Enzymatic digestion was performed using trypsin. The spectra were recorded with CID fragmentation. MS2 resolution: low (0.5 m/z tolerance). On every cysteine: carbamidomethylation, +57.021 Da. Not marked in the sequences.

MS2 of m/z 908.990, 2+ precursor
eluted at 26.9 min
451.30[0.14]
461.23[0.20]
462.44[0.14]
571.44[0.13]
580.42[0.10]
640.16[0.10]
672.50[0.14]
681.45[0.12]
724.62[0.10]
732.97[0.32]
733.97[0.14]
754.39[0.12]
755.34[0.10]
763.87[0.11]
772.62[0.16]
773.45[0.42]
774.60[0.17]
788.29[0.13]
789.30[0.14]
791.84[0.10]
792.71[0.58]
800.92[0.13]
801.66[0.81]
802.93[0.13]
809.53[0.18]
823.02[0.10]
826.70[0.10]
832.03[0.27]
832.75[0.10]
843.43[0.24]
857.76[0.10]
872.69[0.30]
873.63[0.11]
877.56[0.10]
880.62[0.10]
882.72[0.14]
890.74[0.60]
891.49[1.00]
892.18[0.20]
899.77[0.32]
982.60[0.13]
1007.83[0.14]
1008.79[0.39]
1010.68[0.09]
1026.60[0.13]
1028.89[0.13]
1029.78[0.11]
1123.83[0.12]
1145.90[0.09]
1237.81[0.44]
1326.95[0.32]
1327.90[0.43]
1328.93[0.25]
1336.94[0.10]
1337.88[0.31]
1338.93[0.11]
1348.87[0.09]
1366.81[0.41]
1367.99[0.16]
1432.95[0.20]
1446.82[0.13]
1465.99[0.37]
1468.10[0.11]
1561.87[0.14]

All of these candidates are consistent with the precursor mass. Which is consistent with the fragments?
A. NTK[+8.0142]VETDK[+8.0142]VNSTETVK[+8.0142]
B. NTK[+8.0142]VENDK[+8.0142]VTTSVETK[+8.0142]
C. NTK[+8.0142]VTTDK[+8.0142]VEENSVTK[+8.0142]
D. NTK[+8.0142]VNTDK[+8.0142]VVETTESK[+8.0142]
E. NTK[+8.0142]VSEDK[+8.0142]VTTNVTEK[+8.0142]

Answer: B
Matched b and y ion counts: 11 for A, 18 for B, 7 for C, 8 for D and 10 for E.

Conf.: almost certain, 99%
Matched peaks:
mz,ion
451.30,b4
571.44,y5
580.42,b5
672.50,y6
773.45,y7
774.60,y7 isotope
801.66,y14++
809.53,b7
872.69,y8
873.63,y8 isotope
899.77,prec-H2O++
1008.79,y9
1123.83,y10
1145.90,b10
1237.81,y11
1348.87,y12-H2O
1366.81,y12
1367.99,y12 isotope
1432.95,b13
1465.99,y13
1561.87,b14